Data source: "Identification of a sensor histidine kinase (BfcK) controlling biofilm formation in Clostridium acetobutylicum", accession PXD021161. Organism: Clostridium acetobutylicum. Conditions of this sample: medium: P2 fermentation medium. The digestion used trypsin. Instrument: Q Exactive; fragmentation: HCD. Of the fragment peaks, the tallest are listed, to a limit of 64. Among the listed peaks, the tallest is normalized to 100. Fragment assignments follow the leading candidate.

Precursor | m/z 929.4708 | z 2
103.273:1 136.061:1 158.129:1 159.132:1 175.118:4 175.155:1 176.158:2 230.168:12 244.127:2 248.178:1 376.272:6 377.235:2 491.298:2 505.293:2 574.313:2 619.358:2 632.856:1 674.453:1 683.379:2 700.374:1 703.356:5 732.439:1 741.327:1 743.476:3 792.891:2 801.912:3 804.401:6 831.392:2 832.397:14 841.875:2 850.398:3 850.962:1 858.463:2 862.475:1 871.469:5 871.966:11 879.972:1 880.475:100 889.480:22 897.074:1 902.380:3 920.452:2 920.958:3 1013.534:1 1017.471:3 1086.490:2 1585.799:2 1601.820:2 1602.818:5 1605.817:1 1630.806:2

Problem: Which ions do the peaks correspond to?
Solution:
  175.12 y1+
  230.17 tag ion
  632.86 b7-H3PO4++
  674.45 b2+
  683.38 b8-H3PO4++
  741.33 y6+
  743.48 b3-H3PO4+
  880.48 p-H3PO4++
  920.45 p-H2O++
  920.96 p-NH3++
  1017.47 y8+
  1086.49 y9-H3PO4+

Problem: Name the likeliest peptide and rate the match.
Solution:
* [TMT6plex]-SK[TMT6plex]S[Phospho]YLMNTYGR [0.95]

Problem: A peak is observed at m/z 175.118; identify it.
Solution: That peak, m/z 175.118, is y1+: the last residue (R), charge 1+.